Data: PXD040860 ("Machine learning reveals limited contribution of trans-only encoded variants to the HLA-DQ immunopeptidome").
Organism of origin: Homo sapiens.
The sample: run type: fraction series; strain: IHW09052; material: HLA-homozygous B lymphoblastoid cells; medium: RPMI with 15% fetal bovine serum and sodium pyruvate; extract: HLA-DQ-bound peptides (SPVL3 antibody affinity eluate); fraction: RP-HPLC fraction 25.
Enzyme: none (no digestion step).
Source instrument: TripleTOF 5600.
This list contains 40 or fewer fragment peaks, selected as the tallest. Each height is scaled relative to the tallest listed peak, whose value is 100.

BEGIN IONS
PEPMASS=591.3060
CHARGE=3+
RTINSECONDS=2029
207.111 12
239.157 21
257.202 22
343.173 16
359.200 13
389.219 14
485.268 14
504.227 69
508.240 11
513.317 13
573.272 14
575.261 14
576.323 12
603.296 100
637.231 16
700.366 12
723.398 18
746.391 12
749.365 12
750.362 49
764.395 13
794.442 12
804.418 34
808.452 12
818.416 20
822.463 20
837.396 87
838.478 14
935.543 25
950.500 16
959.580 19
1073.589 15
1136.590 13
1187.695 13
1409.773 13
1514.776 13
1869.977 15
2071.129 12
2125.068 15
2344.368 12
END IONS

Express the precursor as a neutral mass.
Multiplying (m/z − 1.00728) by 3 gives a neutral mass of 1770.896 Da.

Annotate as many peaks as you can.
y4 = 504.227 | y5 +V = 603.296 | y6 +F = 750.362 | y7 +S = 837.396 | y8 +I = 950.500 | y10 +SV = 1136.590 | y13 +SYK = 1514.776 | b5 = 508.240 | b8 +KSV = 822.463 | b9 +I = 935.543 | b14^2 = 764.395 | y12-18 = 1409.773 | y13-17^2 = 749.365 | b8-18 = 804.418 | b11-18^2 = 576.323 | a8 = 794.442

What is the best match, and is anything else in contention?
SGLSYKSVISFVCRPE (0.99)

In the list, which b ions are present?
b5, b8, b9 and b14.